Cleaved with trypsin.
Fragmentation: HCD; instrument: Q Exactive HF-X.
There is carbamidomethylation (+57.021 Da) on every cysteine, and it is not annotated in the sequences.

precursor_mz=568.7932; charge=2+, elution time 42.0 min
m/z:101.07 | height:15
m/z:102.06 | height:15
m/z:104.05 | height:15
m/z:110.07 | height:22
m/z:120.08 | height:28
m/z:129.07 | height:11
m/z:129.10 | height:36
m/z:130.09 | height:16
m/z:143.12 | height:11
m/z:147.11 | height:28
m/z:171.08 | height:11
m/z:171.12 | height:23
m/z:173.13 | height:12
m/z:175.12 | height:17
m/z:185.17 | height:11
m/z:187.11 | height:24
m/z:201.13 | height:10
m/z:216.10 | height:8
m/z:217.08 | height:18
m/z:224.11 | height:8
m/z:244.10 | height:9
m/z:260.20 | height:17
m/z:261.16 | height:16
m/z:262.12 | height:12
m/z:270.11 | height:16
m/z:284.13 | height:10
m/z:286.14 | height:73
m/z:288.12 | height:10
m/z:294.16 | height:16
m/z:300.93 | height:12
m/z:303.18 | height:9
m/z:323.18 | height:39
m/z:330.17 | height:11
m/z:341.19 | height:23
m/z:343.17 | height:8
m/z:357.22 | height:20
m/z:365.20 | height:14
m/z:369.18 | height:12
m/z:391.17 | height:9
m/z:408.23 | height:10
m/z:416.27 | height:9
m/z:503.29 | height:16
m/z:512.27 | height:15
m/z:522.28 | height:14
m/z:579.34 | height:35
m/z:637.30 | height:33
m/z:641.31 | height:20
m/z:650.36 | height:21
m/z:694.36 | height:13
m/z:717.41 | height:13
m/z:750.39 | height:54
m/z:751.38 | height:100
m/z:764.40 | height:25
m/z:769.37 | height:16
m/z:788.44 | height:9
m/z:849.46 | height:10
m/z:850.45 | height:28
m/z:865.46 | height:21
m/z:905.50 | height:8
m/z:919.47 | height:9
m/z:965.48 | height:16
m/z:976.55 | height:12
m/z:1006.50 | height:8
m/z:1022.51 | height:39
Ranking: {"EGTVLDNFNK": "99%"}
Modified residues: none | Molecular formula: C49H77N13O18 | Calculated monoisotopic mass: 1135.5510 Da | Bonds covered: 7 of 9 | Residues the ladder does not order: E1-T3
Explained peaks:
m/z:101.07 | height:15 | ann:?
m/z:102.06 | height:15 | ann:a1
m/z:104.05 | height:15 | ann:?
m/z:110.07 | height:22 | ann:?
m/z:120.08 | height:28 | ann:imm. F
m/z:129.07 | height:11 | ann:?
m/z:129.10 | height:36 | ann:y1-H2O
m/z:130.09 | height:16 | ann:y1-NH3
m/z:143.12 | height:11 | ann:?
m/z:147.11 | height:28 | ann:y1
m/z:171.08 | height:11 | ann:?
m/z:171.12 | height:23 | ann:?
m/z:173.13 | height:12 | ann:?
m/z:175.12 | height:17 | ann:?
m/z:185.17 | height:11 | ann:?
m/z:187.11 | height:24 | ann:?
m/z:201.13 | height:10 | ann:?
m/z:216.10 | height:8 | ann:?
m/z:217.08 | height:18 | ann:?
m/z:224.11 | height:8 | ann:?
m/z:244.10 | height:9 | ann:?
m/z:260.20 | height:17 | ann:?
m/z:261.16 | height:16 | ann:y2
m/z:262.12 | height:12 | ann:?
m/z:270.11 | height:16 | ann:b3-H2O
m/z:284.13 | height:10 | ann:?
m/z:286.14 | height:73 | ann:?
m/z:288.12 | height:10 | ann:b3
m/z:294.16 | height:16 | ann:?
m/z:300.93 | height:12 | ann:?
m/z:303.18 | height:9 | ann:?
m/z:323.18 | height:39 | ann:?
m/z:330.17 | height:11 | ann:?
m/z:341.19 | height:23 | ann:?
m/z:343.17 | height:8 | ann:internal LDN
m/z:357.22 | height:20 | ann:?
m/z:365.20 | height:14 | ann:?
m/z:369.18 | height:12 | ann:b4-H2O
m/z:391.17 | height:9 | ann:?
m/z:408.23 | height:10 | ann:y3
m/z:416.27 | height:9 | ann:?
m/z:503.29 | height:16 | ann:?
m/z:512.27 | height:15 | ann:?
m/z:522.28 | height:14 | ann:y4
m/z:579.34 | height:35 | ann:?
m/z:637.30 | height:33 | ann:y5
m/z:641.31 | height:20 | ann:?
m/z:650.36 | height:21 | ann:?
m/z:694.36 | height:13 | ann:?
m/z:717.41 | height:13 | ann:?
m/z:750.39 | height:54 | ann:y6
m/z:751.38 | height:100 | ann:?
m/z:764.40 | height:25 | ann:?
m/z:769.37 | height:16 | ann:?
m/z:788.44 | height:9 | ann:?
m/z:849.46 | height:10 | ann:y7
m/z:850.45 | height:28 | ann:?
m/z:865.46 | height:21 | ann:?
m/z:905.50 | height:8 | ann:?
m/z:919.47 | height:9 | ann:?
m/z:965.48 | height:16 | ann:?
m/z:976.55 | height:12 | ann:?
m/z:1006.50 | height:8 | ann:?
m/z:1022.51 | height:39 | ann:?
Probable co-eluting peptide: LGDVGDYIQR, 2+, precursor 568.30. Ions: b2 = 171.12, y1 = 175.12, b3 = 286.14, y2 = 303.18, y3 = 416.27, y4 = 579.34, y5 = 694.36, y6 = 751.38, y7 = 850.45, y8 = 965.48, y9 = 1022.51